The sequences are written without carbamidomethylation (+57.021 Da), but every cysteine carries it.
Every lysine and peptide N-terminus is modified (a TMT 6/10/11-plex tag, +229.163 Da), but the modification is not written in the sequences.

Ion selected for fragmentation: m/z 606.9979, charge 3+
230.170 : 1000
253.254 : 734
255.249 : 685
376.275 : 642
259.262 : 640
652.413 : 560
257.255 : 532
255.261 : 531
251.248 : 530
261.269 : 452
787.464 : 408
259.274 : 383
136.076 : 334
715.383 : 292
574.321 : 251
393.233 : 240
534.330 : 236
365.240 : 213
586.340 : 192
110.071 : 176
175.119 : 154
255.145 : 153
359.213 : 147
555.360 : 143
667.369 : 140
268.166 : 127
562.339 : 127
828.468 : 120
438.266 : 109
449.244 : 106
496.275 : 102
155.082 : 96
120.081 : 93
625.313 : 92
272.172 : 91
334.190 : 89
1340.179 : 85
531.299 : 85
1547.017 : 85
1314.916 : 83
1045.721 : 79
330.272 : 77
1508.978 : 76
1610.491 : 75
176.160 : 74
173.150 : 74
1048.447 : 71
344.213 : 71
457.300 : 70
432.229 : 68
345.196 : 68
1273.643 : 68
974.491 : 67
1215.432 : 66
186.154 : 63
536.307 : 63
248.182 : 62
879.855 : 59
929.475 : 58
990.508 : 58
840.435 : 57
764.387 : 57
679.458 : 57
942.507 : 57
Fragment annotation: y1 376.275 | y2 536.307 | y4 764.387 | b1 344.213 | b2 457.300 | b3 586.340 | b4 715.383 | b5 828.468 | b6 942.507 | y6-NH3 974.491 | intact tag 230.170
Top hit: NIEELNLNNCK, probability 0.90
Molecular formula: C71[13C]8H133N19[15N]2O25S; Monoisotopic mass: 1817.9711 Da; Precursor mass error: +0.4 ppm; Backbone bonds with an ion: 9 of 10; Measured neutral mass: 1817.972 Da; Order not fixed by the main ion series: none

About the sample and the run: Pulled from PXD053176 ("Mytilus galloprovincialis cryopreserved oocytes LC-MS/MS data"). The sample derives from Mytilus galloprovincialis. Sample details: material: oocytes; multiplexed conditions: seawater control, DMSO 1.5 M, ethylene glycol 1.5 M, each cryoprotectant with flash freezing or monitored slow freezing; fraction: 4. The peptides come from proteins digested with trypsin. MS used: LTQ Orbitrap Elite.